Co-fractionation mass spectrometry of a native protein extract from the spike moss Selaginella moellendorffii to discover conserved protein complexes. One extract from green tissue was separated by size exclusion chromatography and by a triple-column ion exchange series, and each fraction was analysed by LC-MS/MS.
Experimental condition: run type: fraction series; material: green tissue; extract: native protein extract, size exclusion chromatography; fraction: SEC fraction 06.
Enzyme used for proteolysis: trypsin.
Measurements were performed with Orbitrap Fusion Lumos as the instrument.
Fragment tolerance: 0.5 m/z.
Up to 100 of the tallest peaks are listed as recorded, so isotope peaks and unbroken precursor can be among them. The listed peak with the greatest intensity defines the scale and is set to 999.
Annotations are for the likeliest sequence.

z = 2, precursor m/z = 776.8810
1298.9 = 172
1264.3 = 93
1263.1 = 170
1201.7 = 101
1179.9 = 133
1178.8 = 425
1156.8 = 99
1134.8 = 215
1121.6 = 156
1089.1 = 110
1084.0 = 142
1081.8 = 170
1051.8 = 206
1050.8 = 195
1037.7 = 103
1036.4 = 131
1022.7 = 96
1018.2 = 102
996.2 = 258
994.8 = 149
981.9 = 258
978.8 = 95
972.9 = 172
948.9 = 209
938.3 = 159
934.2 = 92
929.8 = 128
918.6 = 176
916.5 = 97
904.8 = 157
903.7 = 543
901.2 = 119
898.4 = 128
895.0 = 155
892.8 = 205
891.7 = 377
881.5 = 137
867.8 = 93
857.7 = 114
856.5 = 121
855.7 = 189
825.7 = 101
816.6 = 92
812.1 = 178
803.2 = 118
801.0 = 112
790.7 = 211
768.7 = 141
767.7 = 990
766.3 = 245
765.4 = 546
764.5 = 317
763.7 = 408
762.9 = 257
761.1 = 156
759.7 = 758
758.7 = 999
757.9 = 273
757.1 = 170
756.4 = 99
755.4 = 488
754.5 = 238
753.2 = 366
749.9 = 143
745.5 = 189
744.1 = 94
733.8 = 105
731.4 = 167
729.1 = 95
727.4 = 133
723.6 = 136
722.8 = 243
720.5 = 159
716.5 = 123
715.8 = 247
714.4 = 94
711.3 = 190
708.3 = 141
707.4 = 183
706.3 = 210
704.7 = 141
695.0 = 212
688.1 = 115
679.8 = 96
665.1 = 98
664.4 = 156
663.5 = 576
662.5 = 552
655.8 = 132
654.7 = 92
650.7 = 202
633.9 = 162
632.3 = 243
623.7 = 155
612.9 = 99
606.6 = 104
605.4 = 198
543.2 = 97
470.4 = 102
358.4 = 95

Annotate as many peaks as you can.
- 605.4: y4
- 662.5: y5
- 790.7: y6
- 903.7: y7
- 1050.8: y8
- 1121.6: y9
- 1178.8: y10
- 663.5: y11²⁺
- 763.7: b8
- 891.7: b9
- 1134.8: b11
- 745.5: b8-H2O
- 767.7: precursor-H2O²⁺
- 606.6: y4 13C
- 892.8: b9 13C
- 904.8: y7 13C
- 1179.9: y10 13C

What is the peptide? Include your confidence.
GGIFGAFLQGWEDR (0.99)